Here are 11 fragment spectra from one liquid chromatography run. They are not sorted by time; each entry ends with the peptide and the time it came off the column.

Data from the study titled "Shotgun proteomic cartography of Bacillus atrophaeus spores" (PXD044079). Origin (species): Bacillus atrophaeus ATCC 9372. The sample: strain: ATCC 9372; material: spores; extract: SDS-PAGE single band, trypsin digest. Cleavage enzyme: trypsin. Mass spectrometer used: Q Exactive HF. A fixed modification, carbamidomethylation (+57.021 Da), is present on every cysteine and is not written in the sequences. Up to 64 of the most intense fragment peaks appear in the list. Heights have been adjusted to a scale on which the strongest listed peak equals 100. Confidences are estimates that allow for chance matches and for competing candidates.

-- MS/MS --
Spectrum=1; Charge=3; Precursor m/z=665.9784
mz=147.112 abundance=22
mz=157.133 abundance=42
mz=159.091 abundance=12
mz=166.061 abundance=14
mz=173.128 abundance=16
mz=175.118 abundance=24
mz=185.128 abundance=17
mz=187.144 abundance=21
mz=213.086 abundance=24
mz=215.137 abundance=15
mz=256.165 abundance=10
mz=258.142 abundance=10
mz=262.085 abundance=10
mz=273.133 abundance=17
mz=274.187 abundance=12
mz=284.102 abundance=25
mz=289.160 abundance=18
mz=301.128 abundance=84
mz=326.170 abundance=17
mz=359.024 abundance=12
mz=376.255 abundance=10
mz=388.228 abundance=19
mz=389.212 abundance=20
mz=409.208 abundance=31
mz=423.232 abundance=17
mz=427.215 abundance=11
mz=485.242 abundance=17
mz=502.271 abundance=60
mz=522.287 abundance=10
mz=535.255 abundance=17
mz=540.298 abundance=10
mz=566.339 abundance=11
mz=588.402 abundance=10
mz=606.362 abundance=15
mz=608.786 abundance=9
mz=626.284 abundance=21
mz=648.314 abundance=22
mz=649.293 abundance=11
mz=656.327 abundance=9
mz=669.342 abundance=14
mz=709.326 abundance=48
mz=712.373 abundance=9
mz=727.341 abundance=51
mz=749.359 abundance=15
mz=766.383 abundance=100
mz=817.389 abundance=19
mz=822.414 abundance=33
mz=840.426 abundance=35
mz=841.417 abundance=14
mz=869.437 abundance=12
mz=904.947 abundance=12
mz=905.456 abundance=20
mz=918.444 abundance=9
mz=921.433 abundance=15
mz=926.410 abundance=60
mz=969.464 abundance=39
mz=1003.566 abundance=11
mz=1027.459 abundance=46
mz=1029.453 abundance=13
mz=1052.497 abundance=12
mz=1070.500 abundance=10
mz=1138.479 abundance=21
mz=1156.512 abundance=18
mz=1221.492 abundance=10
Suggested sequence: YHPDLTIETCTYNVNR
ID confidence: very high
Annotated peaks:
175.118,y1
187.144,internal-LT-CO
213.086,internal-PD
215.137,internal-LT
262.085,internal-TC
273.133,a2
289.160,y2
301.128,b2
326.170,internal-PDL
388.228,y3
427.215,internal-PDLT
502.271,y4
540.298,internal-PDLTI
626.284,b5
648.314,y5-NH3
669.342,internal-PDLTIE
709.326,b6-H2O
727.341,b6
749.359,y6-NH3
766.383,y6
822.414,b7-H2O
840.426,b7
926.410,y7
969.464,b8
1027.459,y8
1052.497,b9-H2O
1138.479,y9-H2O
1156.512,y9
RT: 73.4 min

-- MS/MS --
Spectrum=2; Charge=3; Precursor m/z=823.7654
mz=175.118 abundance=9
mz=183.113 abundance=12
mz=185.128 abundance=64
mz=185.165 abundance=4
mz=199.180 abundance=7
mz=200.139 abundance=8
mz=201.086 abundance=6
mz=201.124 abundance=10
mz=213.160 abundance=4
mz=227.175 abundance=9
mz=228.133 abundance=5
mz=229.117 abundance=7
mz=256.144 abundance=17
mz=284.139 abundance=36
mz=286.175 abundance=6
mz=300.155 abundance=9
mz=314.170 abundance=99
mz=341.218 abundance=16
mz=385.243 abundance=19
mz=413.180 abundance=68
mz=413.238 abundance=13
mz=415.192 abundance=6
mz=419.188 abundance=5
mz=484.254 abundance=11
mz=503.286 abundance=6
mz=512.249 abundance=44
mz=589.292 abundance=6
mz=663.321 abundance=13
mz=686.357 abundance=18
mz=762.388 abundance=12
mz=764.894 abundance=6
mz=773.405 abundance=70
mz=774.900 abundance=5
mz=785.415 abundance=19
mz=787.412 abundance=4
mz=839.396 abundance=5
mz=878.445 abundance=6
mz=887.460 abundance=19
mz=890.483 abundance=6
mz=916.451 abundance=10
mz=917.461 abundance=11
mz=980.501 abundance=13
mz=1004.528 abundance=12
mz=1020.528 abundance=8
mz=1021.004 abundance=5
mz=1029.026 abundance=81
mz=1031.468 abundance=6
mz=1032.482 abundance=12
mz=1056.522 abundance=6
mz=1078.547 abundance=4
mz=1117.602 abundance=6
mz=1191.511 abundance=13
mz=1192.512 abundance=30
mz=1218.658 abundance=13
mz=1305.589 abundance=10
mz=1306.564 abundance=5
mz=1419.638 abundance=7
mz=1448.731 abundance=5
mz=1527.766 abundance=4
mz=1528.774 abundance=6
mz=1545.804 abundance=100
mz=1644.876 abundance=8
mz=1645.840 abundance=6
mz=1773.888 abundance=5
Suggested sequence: LAEVPWEVPTETINKVCASGLR
ID confidence: very high
Annotated peaks:
175.118,y1
185.128,b2
200.139,internal-IN-CO
201.086,internal-AE
201.124,internal-EV-CO
228.133,internal-IN
229.117,internal-EV
256.144,internal-PW-CO
284.139,internal-PW
286.175,a3
300.155,internal-AEV
314.170,b3
385.243,a4
413.180,internal-PWE
413.238,b4
503.286,y5
512.249,internal-EVPW
663.321,y6
762.388,y7
764.894,y14-NH3^2
773.405,y14^2
878.445,y16-H2O^2
887.460,y16^2
890.483,y8
980.501,y17^2
1004.528,y9
1029.026,y18^2
1078.547,y19^2
1117.602,y10
1218.658,y11
1448.731,y13
1528.774,y14-NH3
1545.804,y14
1644.876,y15
RT: 108.2 min

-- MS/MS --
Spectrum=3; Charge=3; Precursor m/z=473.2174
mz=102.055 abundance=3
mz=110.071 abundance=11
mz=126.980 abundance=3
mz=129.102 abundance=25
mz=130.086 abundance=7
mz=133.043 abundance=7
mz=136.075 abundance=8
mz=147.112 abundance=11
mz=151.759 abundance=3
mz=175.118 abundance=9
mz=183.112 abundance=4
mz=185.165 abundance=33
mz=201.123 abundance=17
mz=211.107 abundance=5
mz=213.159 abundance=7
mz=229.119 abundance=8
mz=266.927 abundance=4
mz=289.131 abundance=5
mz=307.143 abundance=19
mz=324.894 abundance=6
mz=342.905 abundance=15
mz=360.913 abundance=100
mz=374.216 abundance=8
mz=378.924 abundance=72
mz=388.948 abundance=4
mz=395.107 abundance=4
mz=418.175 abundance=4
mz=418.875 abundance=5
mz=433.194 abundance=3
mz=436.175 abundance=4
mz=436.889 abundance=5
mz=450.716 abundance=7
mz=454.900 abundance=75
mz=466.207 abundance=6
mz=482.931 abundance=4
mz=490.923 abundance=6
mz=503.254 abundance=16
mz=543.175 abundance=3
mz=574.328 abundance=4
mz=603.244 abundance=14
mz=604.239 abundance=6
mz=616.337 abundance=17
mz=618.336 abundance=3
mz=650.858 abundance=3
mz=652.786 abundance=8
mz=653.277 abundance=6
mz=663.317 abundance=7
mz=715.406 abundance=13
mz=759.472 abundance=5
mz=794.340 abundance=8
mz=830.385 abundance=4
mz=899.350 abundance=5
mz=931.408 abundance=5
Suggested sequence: LVCNHMNLECK
ID confidence: very high
Annotated peaks:
102.055,Imm-E
110.071,Imm-H
129.102,y1-H2O
130.086,y1-NH3
133.043,Imm-C(cam)
147.112,y1
185.165,a2
213.159,b2
289.131,y2-H2O
307.143,y2
418.175,y3-H2O
466.207,y7^2
543.175,internal-CNHM
603.244,y9^2
652.786,y10^2
663.317,y5
794.340,y6
931.408,y7
RT: 39.2 min

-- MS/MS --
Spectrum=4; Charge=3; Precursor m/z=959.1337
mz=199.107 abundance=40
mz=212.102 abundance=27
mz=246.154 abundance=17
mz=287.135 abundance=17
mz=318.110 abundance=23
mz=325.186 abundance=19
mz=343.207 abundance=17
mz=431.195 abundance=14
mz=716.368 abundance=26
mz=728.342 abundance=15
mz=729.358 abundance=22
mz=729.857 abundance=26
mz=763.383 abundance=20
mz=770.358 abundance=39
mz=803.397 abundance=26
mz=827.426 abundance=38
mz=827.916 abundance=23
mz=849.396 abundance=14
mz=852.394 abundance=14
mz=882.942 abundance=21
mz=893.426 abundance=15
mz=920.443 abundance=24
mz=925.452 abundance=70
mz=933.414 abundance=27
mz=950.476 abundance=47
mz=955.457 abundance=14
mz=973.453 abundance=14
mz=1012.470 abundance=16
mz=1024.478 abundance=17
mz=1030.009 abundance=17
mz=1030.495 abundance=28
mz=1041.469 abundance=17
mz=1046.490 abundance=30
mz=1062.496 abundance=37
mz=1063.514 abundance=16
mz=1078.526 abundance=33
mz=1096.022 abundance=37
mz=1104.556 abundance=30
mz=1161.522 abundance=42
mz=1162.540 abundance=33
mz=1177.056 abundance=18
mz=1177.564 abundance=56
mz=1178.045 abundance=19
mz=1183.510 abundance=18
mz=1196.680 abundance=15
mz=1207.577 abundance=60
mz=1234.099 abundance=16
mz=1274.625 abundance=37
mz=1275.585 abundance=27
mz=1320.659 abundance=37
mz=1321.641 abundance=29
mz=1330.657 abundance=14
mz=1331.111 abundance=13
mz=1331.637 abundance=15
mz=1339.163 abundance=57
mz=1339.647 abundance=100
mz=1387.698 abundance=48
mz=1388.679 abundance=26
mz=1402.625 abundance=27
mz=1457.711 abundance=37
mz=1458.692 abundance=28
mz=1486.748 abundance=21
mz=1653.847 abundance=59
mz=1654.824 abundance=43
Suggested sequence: TPPNLYMNYQPVHLEQFSPMEALR
ID confidence: very high
Annotated peaks:
199.107,b2
325.186,internal-PNL
716.368,y6
729.358,y12^2
729.857,y12^2 13C
803.397,y7
827.426,y14^2
882.942,y15-NH3^2
925.452,y23^3
950.476,y8
1030.009,y17^2
1078.526,y9
1177.056,y19^2
1207.577,y10
1320.659,y11
1330.657,y22-NH3^2
1339.163,y22^2
1387.698,y23^2
1457.711,y12
1653.847,y14
RT: 111.7 min

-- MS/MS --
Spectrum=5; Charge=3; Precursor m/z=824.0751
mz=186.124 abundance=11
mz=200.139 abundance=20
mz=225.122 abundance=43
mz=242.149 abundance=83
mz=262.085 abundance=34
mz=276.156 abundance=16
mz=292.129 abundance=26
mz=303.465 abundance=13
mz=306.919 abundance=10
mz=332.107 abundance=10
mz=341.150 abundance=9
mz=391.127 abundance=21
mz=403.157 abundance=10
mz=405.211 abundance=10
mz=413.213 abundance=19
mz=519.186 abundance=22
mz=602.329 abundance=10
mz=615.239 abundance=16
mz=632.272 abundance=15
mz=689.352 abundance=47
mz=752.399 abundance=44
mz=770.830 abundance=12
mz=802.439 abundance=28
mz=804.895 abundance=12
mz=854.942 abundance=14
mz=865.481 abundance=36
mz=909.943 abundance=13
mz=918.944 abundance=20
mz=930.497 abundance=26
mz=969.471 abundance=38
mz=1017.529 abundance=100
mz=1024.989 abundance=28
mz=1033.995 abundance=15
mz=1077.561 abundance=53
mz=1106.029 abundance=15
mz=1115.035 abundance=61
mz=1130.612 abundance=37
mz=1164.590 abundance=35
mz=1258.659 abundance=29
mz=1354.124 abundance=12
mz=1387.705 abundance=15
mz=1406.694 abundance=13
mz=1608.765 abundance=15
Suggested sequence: LQYQTEVSDELSPDLPNKHKE
ID confidence: very high
Annotated peaks:
225.122,b2-NH3
242.149,b2
276.156,y2
292.129,internal-QY
332.107,internal-SDE
405.211,b3
413.213,y3
752.399,y6
804.895,y14^2
865.481,y7
909.943,y16-H2O^2
918.944,y16^2
969.471,y17^2
1024.989,y18-NH3^2
1077.561,y9
1106.029,y19-H2O^2
1115.035,y19^2
1164.590,y10
1608.765,y14
Looks chimeric with: M[+15.9949]NEQISQLSQGIER [z=2] - b2 262.085, b3 391.127, b4 519.186, y6 689.352, y7 802.439, y8 930.497, y9 1017.529, y10 1130.612, y12 1387.705
RT: 70.3 min

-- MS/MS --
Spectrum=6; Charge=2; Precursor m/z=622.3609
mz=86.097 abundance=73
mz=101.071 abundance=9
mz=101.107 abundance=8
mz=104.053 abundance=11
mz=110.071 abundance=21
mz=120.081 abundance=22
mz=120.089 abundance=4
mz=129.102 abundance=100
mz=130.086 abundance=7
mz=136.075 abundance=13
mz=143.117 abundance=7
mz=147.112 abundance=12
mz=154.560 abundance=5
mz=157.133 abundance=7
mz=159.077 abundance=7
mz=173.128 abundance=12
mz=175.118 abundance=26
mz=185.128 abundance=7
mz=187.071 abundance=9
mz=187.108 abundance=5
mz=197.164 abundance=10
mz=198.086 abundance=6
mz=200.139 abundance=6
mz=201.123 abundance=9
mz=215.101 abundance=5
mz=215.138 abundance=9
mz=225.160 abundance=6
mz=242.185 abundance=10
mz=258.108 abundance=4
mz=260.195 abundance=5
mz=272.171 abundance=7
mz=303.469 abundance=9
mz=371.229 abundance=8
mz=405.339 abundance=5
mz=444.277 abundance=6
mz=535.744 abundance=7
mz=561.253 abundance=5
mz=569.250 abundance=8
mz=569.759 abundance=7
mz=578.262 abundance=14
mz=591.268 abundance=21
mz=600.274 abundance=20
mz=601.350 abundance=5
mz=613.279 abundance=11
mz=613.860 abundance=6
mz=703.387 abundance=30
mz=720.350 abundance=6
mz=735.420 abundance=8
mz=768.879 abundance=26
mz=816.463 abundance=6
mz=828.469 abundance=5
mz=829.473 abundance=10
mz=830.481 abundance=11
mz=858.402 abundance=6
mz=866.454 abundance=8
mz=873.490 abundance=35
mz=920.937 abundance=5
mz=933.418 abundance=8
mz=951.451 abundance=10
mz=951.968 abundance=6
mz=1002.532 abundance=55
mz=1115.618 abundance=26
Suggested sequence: KLEGLGATIWR
ID confidence: very high
Annotated peaks:
86.097,Imm-L/I
101.107,a1
175.118,y1
225.160,b2-NH3
242.185,b2
371.229,b3
703.387,y6
816.463,y7
873.490,y8
1002.532,y9
1115.618,y10
RT: 77.6 min

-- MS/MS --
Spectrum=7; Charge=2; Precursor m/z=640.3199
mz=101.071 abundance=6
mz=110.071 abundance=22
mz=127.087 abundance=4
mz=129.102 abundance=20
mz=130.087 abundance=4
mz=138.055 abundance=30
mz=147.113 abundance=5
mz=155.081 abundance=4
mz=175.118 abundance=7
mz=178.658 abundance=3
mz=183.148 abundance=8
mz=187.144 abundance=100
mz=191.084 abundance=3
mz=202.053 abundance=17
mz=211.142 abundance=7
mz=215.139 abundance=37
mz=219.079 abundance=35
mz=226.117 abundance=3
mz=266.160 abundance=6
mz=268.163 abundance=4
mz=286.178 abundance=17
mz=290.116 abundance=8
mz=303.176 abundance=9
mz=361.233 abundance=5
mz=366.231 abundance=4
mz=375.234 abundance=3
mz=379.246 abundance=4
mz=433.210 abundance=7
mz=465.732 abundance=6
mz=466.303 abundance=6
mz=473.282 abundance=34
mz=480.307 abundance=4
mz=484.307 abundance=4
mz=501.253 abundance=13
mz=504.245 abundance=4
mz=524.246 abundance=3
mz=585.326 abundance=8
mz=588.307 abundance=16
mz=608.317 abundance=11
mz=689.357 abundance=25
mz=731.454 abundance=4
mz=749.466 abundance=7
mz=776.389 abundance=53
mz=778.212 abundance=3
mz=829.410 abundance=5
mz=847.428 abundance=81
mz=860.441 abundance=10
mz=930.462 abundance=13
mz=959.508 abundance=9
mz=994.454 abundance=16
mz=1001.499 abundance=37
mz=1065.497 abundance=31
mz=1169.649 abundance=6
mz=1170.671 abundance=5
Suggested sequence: TIAM[+15.9949]ASTDGIQR
ID confidence: very high
Annotated peaks:
101.071,Imm-Q
175.118,y1
187.144,a2
191.084,internal-AM[+15.9949]-CO
215.139,b2
219.079,internal-AM[+15.9949]
268.163,b3-H2O
286.178,b3
290.116,internal-AM[+15.9949]A
303.176,y2
433.210,b4
473.282,y4
504.245,b5
524.246,y10-H2O^2
588.307,y5
608.317,prec-CH4SO^2
689.357,y6
776.389,y7
829.410,y8-H2O
847.428,y8
930.462,y9-CH4SO
994.454,y9
1001.499,y10-CH4SO
1065.497,y10
RT: 42.1 min

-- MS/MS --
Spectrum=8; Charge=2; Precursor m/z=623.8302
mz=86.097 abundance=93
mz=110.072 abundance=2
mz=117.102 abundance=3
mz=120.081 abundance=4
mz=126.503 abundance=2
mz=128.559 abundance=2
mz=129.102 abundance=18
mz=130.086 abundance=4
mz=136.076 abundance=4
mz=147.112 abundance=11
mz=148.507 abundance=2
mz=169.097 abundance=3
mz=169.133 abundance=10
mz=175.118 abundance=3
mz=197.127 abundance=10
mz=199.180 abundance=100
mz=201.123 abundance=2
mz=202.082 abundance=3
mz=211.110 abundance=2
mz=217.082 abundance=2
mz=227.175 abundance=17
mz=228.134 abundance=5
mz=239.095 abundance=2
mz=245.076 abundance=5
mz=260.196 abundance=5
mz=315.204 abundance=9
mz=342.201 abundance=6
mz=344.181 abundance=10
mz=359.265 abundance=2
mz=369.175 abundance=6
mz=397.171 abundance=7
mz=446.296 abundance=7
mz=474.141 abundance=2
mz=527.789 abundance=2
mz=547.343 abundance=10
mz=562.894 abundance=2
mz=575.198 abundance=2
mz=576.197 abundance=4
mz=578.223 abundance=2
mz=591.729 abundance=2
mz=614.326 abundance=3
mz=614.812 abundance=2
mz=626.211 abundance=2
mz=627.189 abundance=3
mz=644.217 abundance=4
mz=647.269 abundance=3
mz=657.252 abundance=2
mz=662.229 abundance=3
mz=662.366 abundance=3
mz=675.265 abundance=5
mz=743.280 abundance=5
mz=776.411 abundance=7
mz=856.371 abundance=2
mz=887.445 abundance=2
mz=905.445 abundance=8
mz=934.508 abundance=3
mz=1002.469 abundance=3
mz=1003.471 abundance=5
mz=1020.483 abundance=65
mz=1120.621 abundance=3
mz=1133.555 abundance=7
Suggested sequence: LIDENDTSVLK
ID confidence: very high
Annotated peaks:
86.097,Imm-L/I
129.102,y1-H2O
130.086,y1-NH3
147.112,y1
199.180,a2
217.082,internal-DT
227.175,b2
245.076,internal-DE
260.196,y2
342.201,b3
359.265,y3
446.296,y4
547.343,y5
662.366,y6
776.411,y7
887.445,y8-H2O
905.445,y8
1002.469,y9-H2O
1020.483,y9
1133.555,y10
RT: 66.4 min

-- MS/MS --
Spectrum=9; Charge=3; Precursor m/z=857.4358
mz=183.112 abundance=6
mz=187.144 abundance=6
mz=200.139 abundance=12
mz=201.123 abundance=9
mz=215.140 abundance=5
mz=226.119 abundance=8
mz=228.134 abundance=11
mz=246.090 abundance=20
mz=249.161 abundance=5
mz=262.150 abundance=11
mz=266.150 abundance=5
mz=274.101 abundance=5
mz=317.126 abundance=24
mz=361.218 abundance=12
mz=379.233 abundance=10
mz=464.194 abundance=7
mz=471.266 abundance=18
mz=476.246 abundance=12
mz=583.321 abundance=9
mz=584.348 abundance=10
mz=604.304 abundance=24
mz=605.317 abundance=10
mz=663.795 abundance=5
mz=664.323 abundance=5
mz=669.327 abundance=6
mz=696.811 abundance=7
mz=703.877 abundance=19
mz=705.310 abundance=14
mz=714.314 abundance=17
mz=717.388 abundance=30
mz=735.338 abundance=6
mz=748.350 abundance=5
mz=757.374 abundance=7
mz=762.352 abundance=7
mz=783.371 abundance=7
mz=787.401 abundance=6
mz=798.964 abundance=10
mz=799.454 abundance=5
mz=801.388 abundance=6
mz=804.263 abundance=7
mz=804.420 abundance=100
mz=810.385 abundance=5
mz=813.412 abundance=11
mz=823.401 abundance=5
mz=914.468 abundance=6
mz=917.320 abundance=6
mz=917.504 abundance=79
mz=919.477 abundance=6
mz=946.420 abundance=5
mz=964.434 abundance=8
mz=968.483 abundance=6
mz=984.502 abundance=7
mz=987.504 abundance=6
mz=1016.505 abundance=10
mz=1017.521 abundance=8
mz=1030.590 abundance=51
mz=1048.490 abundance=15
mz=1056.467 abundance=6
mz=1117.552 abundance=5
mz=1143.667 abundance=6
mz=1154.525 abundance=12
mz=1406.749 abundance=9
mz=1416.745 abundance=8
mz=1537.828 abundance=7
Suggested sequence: MNAFYNKEGVGDTLLISLQDVSR
ID confidence: very high
Annotated peaks:
183.112,internal-IS-H2O
187.144,internal-TL-CO
201.123,internal-IS
215.140,internal-TL
246.090,b2
262.150,y2
274.101,internal-GDT
317.126,b3
361.218,y3
464.194,b4
476.246,y4
604.304,y5
663.795,b12^2
705.310,b13-H2O^2
714.314,b13^2
717.388,y6
762.352,b14-NH3^2
787.401,y7-NH3
804.420,y7
917.504,y8
1030.590,y9
1143.667,y10
1154.525,b10
RT: 111.0 min

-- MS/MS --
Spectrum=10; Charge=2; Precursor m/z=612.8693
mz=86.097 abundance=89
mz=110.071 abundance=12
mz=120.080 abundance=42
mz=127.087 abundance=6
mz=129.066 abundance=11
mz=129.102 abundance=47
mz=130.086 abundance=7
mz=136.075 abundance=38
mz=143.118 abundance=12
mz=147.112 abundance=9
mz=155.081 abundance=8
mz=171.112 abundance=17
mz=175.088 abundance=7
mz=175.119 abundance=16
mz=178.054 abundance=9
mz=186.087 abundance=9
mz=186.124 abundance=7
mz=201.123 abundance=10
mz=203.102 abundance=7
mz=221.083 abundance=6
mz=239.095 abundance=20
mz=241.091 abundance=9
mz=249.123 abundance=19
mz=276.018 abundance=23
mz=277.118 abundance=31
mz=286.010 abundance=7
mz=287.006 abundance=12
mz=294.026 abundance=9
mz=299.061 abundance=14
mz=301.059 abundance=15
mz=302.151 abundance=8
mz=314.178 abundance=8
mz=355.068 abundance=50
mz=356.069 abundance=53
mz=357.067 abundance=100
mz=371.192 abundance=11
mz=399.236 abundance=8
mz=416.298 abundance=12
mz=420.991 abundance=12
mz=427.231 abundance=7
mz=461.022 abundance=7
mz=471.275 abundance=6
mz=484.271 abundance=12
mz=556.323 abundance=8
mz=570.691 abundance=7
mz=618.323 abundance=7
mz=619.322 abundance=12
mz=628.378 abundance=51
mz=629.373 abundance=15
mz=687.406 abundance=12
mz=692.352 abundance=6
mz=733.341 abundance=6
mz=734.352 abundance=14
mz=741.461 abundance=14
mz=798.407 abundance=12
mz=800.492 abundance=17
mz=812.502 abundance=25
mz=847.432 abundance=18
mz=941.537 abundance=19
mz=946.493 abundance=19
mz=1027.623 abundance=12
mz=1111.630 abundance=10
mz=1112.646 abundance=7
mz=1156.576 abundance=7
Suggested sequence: IGLEALPDKLR
ID confidence: very high
Annotated peaks:
86.097,Imm-L/I
143.118,a2
171.112,b2
175.119,y1
371.192,internal-GLEA
416.298,y3
471.275,y8^2
484.271,b5
556.323,y10^2
628.378,y5
741.461,y6
812.502,y7
941.537,y8
1111.630,y10
RT: 79.0 min

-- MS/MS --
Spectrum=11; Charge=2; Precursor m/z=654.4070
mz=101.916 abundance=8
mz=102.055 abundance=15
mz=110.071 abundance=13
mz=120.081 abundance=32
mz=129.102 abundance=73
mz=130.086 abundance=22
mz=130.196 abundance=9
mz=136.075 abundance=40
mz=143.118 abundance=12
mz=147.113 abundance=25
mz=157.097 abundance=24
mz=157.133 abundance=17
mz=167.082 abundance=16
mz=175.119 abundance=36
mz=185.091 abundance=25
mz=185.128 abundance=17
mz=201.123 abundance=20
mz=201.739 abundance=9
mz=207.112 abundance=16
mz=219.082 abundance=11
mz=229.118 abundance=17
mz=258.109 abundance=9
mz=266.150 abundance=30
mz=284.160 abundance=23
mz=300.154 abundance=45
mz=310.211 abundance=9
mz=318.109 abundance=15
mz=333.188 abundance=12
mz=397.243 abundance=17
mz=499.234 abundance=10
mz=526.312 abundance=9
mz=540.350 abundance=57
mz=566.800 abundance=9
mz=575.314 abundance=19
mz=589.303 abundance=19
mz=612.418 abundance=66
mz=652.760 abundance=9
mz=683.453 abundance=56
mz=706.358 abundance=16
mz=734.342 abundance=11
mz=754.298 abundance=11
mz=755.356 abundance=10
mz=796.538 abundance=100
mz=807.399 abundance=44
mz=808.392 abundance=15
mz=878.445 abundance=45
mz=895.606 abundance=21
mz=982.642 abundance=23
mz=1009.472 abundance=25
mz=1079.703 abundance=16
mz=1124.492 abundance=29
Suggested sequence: IDPSVLAPLVKR
ID confidence: very high
Annotated peaks:
175.119,y1
201.123,a2
229.118,b2
266.150,internal-PSV-H2O
284.160,internal-PSV
310.211,internal-PLV
397.243,internal-PSVL
540.350,y10^2
612.418,y5
683.453,y6
796.538,y7
895.606,y8
982.642,y9
1079.703,y10
RT: 91.5 min